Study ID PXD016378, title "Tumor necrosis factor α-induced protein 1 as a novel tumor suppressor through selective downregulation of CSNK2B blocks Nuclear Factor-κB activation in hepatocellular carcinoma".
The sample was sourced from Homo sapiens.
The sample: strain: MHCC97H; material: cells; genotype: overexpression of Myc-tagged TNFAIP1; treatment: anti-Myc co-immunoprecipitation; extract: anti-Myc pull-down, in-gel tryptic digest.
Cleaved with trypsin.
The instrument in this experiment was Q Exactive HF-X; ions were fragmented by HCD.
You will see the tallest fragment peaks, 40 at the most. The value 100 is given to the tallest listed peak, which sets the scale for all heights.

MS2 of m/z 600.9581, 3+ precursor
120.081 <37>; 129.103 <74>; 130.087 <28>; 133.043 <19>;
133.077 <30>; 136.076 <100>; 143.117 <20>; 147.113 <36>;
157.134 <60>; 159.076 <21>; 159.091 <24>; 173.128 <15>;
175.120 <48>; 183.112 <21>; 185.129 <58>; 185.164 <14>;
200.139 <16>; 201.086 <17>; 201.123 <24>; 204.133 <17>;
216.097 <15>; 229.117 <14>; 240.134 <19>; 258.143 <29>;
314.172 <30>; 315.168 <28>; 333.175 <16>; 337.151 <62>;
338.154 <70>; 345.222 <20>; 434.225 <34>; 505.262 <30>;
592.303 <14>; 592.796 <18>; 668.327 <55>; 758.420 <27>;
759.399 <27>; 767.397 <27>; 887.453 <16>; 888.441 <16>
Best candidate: IAEVC[+57.0215]C[+57.0215]TSIVYATE[+57.0215]K
Estimated confidence: 35%
Other candidates: LAEVC[+57.0215]C[+57.0215]TSIVYATE[+57.0215]K (prob. 35%)
Neutral mass: 1799.852 Da
Matched peaks, taking the likeliest candidate:
  129.103 y1-18
  130.087 y1-17
  133.043 Imm-C(cam)
  136.076 Imm-Y
  147.113 y1
  157.134 a2
  173.128 int(SI-28)
  183.112 int(SI-18)
  185.129 b2
  201.086 int(AE)
  201.123 int(SI)
  229.117 int(EV)
  314.172 b3
  315.168 y2-18
  333.175 y2
  434.225 y3
  505.262 y4
  668.327 y5
  767.397 y6